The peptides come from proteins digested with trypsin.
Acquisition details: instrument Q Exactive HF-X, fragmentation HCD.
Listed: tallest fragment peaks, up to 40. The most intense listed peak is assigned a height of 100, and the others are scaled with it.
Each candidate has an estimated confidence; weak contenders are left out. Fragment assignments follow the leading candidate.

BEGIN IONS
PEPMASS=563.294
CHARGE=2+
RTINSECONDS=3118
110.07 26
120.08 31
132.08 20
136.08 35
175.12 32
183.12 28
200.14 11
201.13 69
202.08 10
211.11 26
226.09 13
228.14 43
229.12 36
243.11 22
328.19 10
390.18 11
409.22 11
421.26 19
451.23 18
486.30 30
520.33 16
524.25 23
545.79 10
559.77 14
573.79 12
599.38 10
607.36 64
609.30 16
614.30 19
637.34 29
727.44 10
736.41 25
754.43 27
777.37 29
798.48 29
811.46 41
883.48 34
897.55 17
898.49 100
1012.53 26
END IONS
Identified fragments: 175.12 (y1 +R), 409.22 (y3 +FS), 524.25 (y4 +D), 637.34 (y5 +L), 736.41 (y6 +V), 883.48 (y7 +F), 243.11 (b2 +NQ), 390.18 (b3 +F), 226.09 (b2-NH3), 328.19 (VLD internal), 120.08 (immonium F)
ID: NQFVLDFSR (confidence 99%)
Explained intensity: 23%
Neutral mass: 1124.573 Da
Residues the ladder does not order: N1-Q2, F7-S8
Looks chimeric with: LNSGFSVFVR, charge 2, m/z 563.31; its peaks: 228.14 (b2), 421.26 (y3), 520.33 (y4), 607.36 (y5), 754.43 (y6), 811.46 (y7), 898.49 (y8), 1012.53 (y9)